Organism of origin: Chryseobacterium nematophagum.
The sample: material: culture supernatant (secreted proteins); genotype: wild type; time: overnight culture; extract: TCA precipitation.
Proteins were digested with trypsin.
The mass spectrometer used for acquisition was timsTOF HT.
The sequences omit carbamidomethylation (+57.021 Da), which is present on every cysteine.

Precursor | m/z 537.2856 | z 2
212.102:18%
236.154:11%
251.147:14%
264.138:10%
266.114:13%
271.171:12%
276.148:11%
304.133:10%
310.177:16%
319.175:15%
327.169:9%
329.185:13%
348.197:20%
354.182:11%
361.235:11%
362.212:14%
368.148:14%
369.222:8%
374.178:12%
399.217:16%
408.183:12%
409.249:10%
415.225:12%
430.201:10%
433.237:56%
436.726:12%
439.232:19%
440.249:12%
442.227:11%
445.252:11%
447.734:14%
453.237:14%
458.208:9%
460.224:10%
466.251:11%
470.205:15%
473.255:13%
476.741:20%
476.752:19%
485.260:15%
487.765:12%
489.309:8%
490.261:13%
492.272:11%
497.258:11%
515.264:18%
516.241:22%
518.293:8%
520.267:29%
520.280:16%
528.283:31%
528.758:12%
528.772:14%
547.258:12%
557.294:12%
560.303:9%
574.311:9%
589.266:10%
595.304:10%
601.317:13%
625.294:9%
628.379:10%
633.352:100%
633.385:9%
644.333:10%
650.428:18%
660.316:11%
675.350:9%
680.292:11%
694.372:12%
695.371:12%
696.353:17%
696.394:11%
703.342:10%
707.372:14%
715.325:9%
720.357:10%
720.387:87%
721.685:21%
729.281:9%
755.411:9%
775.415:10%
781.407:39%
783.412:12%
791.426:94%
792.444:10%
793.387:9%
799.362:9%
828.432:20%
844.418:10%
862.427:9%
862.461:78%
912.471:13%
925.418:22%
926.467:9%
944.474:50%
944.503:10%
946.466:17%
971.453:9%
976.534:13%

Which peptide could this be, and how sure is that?
NPAASISASQK
P(correct): 99%
Other possibilities: none

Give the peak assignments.
m/z 212.10: b2
m/z 266.11: b3-NH3
m/z 354.18: b4
m/z 415.23: y4-H2O
m/z 433.24: y4
m/z 440.25: PAASI internal
m/z 520.27: y5
m/z 528.28: precursor-H2O^2+
m/z 528.77: precursor-NH3^2+
m/z 633.35: y6
m/z 720.39: y7
m/z 791.43: y8
m/z 862.46: y9

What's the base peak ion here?
The peak at m/z 633.352 belongs to y6, i.e. the last 6 residues (ISASQK), charge 1+.